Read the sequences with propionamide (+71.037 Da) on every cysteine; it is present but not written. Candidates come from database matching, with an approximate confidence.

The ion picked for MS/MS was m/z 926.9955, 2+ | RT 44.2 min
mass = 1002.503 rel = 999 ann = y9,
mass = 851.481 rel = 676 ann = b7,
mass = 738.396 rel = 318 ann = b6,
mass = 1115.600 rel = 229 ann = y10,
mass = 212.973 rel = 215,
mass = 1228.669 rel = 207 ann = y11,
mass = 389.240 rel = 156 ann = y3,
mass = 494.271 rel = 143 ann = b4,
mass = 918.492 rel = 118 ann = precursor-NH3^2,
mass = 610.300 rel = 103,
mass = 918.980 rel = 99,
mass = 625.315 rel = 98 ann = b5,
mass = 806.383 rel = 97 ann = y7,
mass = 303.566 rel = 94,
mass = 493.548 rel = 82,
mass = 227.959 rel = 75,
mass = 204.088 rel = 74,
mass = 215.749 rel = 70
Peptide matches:
#1 LKDHMLIPVSNSELEK, probability 90%
Modifications: none; Precursor mass error: +0.0 ppm; Cleavages seen: 6 of 15; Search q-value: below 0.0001; Protein: N(G),N(G)-dimethylarginine dimethylaminohydrolase 1 (DDAH1, P56965); Protein positions: 252-267; Organism: Bos taurus

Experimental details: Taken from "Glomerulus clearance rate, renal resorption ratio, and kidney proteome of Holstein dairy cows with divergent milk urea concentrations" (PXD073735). The sample material stems from Bos taurus. Digestion enzyme: trypsin. Instrument used: Q Exactive HF.